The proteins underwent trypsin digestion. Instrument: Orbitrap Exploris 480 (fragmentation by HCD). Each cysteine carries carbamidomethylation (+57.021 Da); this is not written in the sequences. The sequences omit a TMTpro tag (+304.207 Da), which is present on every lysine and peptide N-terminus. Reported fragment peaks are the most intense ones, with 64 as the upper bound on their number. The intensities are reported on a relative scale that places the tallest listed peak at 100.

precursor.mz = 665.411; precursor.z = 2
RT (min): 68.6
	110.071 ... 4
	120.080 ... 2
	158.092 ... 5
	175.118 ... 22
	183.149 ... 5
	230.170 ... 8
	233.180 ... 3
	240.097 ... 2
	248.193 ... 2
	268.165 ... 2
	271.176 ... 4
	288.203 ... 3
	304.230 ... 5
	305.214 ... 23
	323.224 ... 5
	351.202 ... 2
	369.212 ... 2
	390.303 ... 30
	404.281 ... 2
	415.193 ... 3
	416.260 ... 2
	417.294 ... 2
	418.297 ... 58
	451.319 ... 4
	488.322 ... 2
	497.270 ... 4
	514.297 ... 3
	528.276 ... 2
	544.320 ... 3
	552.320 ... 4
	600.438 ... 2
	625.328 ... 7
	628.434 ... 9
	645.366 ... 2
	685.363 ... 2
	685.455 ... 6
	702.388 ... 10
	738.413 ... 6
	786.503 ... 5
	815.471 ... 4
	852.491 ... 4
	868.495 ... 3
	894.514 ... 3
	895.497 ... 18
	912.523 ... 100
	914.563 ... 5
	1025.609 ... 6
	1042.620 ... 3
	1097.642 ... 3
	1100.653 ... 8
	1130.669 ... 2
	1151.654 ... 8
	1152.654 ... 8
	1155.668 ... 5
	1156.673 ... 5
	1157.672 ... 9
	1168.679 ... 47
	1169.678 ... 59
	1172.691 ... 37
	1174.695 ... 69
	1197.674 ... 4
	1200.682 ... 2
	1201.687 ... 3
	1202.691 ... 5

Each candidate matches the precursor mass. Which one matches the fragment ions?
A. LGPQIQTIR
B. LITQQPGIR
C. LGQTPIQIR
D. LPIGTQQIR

D (LPIGTQQIR). Counting the matched b and y ions gives 5 for A, 5 for B, 7 for C and 14 for D.

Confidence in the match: firm
Peaks accounted for:
175.118 → y1
288.203 → y2
416.260 → y3
544.320 → y4
645.366 → y5
702.388 → y6
815.471 → y7
912.523 → y8
418.297 → b1
628.434 → b3
685.455 → b4
786.503 → b5
914.563 → b6
1042.620 → b7
158.092 → y1-NH3
271.176 → y2-NH3
685.363 → y6-NH3
894.514 → y8-H2O
895.497 → y8-NH3
390.303 → a1
600.438 → a3
268.165 → int PIG
369.212 → int PIGT
415.193 → int GTQQ
497.270 → int PIGTQ
625.328 → int PIGTQQ
305.214 → tag ion